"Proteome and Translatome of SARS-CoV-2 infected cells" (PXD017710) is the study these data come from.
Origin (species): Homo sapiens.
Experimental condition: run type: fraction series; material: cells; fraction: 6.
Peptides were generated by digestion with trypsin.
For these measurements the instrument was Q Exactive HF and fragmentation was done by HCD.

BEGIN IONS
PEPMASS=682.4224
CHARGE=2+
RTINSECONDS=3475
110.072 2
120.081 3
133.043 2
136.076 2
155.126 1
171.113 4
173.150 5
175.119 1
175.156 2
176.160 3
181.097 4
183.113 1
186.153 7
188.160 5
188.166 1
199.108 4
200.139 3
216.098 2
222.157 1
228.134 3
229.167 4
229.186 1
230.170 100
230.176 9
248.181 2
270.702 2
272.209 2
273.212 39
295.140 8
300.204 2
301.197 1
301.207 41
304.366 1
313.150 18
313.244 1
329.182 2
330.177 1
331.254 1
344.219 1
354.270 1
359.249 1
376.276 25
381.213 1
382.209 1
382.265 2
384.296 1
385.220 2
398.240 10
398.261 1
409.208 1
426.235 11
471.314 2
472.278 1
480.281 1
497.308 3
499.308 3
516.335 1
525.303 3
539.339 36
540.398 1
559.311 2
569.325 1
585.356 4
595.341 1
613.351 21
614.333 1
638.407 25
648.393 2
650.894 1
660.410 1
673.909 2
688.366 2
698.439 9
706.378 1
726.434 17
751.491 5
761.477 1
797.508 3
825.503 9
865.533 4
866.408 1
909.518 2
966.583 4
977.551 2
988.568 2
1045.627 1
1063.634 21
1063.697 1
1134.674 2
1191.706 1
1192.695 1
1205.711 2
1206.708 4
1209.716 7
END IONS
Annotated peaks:
  230.170 intact tag
  301.207 b1
  273.212 a1
  539.339 y2
  638.407 y3
  376.276 y1
  613.351 b4
  1063.634 y7
  313.150 internal-PTN
  726.434 b5
  426.235 internal-PTNI
  825.503 b6
  698.439 a5
  295.140 internal-PTN-H2O
  751.491 y4
  181.097 internal-PT-H2O
  865.533 y5
  585.356 a4
  171.113 internal-PT-CO
  966.583 y6
  199.108 internal-PT
  200.139 internal-NI-CO
  525.303 internal-PTNIV
  499.308 b3
  797.508 a6
  228.134 internal-NI
  136.076 Imm-Y
  988.568 b7
  471.314 a3
  216.098 internal-TN
  673.909 precursor-NH3²⁺
  688.366 internal-PTNIVY
  329.182 internal-TNI
  398.261 b2
  595.341 b4-H2O
  359.249 y1-NH3
  1045.627 y7-H2O
ID: [TMT6plex]-APTNIVYK[TMT6plex] (prob. 0.99)
Theoretical neutral mass: 1362.8277 Da | Precursor mass error: +1.9 ppm | Neutral mass: 1362.830 Da